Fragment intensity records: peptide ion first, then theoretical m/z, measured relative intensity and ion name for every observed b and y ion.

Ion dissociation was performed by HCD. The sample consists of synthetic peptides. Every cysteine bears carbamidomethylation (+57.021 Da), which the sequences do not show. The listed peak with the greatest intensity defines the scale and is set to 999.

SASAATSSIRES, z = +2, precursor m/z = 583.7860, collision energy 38
106.050 20 y1
159.076 746 b2
246.108 264 b3
317.146 90 b4
388.183 48 b5
391.194 118 y3
489.230 10 b6
504.278 129 y4
591.310 308 y5
678.342 628 y6
779.389 999 y7
850.427 767 y8
921.464 345 y9
932.480 17 b10
1008.496 364 y10
1079.533 12 y11

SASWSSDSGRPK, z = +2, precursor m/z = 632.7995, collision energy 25
147.113 16 y1
159.076 125 b2
244.166 165 y2
246.108 135 b3
400.267 16 y3
417.209 36 y8²⁺
432.188 74 b4
457.288 75 y4
510.249 420 y9²⁺
511.220 18 b10²⁺
519.220 62 b5
544.320 319 y5
553.765 999 y10²⁺
559.747 11 b11²⁺
589.283 78 y11²⁺
659.347 151 y6
721.279 95 b7
746.379 442 y7
808.311 11 b8
833.411 851 y8
1019.490 148 y9
1021.433 146 b10
1106.522 111 y10

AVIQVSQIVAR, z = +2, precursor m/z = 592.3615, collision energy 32
171.113 354 b2
175.119 95 y1
246.156 113 y2
284.197 127 b3
337.203 9 y6²⁺
345.224 113 y3
412.255 98 b4
450.767 27 y8²⁺
458.309 109 y4
507.309 23 y9²⁺
511.324 32 b5
586.367 125 y5
598.356 12 b6
673.399 950 y6
726.414 7 b7
772.468 999 y7
839.499 82 b8
900.526 680 y8
1013.610 268 y9

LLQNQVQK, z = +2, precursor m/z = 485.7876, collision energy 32
147.113 260 y1
227.175 324 b2
275.171 236 y2
355.234 46 b3
372.704 77 y6²⁺
374.240 207 y3
429.246 83 y7²⁺
469.277 31 b4
502.298 106 y4
597.336 35 b5
616.341 563 y5
696.404 12 b6
744.400 999 y6
857.484 340 y7